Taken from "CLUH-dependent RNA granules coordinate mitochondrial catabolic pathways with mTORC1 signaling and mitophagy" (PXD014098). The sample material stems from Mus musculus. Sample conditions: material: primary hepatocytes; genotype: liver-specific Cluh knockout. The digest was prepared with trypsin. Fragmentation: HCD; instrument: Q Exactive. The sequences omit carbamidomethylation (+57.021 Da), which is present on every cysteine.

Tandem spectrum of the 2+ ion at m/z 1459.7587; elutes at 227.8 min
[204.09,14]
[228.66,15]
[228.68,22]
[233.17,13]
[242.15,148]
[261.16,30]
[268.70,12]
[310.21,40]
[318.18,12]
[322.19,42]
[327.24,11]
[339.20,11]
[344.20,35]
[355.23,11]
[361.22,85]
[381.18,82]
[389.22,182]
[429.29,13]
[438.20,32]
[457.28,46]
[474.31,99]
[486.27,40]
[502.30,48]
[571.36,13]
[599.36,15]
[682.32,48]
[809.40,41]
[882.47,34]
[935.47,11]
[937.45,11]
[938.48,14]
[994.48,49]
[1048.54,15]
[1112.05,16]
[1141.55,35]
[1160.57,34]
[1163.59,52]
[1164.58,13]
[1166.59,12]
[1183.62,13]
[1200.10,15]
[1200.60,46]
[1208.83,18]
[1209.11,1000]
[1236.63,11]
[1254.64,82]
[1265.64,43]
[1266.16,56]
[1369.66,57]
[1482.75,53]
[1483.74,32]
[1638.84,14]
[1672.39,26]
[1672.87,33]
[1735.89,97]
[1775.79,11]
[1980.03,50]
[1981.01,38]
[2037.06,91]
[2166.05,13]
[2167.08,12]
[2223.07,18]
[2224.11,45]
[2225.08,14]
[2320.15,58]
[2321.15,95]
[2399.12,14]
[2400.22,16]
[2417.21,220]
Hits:
1) GALFLPPGEGPFPGVIDLFGGAGGLMEFR (prob. 90%)
Modified residues: none; Monoisotopic mass: 2917.4837 Da; Precursor error: +6.6 ppm; Protein match: Bile acid-CoA:amino acid N-acyltransferase (Baat, Q91X34); Organism: Mus musculus
Fragment ions: internal LF-CO = 233.17, b3 = 242.15, internal LF = 261.16, internal LFG = 318.18, y2 = 322.19, a4 = 361.22, internal PPGE = 381.18, b4 = 389.22, internal PPGEG = 438.20, a5 = 474.31, b5 = 502.30, a6 = 571.36, b6 = 599.36, y7 = 809.40, b9 = 882.47, y9 = 937.45, y10 = 994.48, y22^2+ = 1112.05, y11 = 1141.55, y23^2+ = 1160.57, b12 = 1183.62, y24-H2O^2+ = 1200.10, y24-NH3^2+ = 1200.60, y24^2+ = 1209.11, y12-H2O = 1236.63, y12 = 1254.64, y25^2+ = 1265.64, y13 = 1369.66, y14 = 1482.75, y16 = 1638.84, y17 = 1735.89, y19 = 1980.03, y20 = 2037.06, y21 = 2166.05, y22 = 2223.07, b24 = 2224.11, y23 = 2320.15, y23 iso1 = 2321.15, y24 = 2417.21